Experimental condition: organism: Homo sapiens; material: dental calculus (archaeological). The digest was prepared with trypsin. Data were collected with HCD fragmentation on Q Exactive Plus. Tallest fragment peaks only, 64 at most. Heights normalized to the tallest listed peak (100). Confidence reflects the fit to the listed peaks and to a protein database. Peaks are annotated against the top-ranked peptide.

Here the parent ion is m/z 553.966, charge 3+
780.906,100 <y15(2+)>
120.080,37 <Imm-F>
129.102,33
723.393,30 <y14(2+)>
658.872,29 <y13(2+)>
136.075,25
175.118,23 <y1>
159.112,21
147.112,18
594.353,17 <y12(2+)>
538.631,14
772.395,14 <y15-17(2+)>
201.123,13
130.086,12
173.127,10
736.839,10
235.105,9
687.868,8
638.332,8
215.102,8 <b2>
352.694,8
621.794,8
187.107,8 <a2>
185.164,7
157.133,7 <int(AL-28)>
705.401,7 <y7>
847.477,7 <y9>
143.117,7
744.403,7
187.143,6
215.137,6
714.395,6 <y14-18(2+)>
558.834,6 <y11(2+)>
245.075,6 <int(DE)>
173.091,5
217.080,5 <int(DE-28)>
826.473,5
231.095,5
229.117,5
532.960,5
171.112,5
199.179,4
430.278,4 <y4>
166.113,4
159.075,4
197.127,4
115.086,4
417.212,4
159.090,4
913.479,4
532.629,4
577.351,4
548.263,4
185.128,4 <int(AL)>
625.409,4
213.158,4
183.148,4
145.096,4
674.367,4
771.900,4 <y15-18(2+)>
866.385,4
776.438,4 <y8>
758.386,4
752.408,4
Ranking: {"VDEEALRAAGAFGVVR": "99%"}
PTMs: none
Intensity explained: 49%
Observed mass: 1658.876 Da
Residues the ladder does not order: L6-R7, G10-F12, G13-V15